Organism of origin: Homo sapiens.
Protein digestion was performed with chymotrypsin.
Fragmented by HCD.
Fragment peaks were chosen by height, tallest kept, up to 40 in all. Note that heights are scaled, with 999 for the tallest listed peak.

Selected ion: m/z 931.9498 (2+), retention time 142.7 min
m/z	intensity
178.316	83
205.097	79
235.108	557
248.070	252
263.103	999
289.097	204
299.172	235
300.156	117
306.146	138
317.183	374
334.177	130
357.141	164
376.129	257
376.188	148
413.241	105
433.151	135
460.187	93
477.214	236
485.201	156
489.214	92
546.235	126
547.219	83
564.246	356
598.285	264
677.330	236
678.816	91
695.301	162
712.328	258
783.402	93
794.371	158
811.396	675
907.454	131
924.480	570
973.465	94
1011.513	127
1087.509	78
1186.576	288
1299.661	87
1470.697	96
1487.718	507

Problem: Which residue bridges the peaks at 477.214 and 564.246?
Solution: The interval measures 87.032 and matches serine (S), residue mass 87.032.

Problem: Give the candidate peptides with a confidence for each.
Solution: DFIPGSDQLNVISC[Carbamidomethyl]QGL
P(correct): 0.99

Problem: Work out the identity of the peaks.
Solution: {"235.108": "a(2)+", "248.070": "int. SC[Carbamidomethyl]", "263.103": "b(2)+", "289.097": "int. C[Carbamidomethyl]Q", "299.172": "y(3)-H2O+", "300.156": "y(3)-NH3+", "317.183": "y(3)+", "357.141": "int. PGSD", "376.129": "int. SC[Carbamidomethyl]Q", "376.188": "b(3)+", "433.151": "int. SC[Carbamidomethyl]QG", "460.187": "y(4)-NH3+", "477.214": "y(4)+", "485.201": "int. PGSDQ", "489.214": "int. ISC[Carbamidomethyl]Q", "546.235": "y(5)-H2O+", "547.219": "y(5)-NH3+", "564.246": "y(5)+", "598.285": "int. PGSDQL", "677.330": "y(6)+", "973.465": "b(9)+", "1087.509": "b(10)+", "1186.576": "b(11)+", "1299.661": "b(12)+", "1470.697": "y(14)-NH3+", "1487.718": "y(14)+"}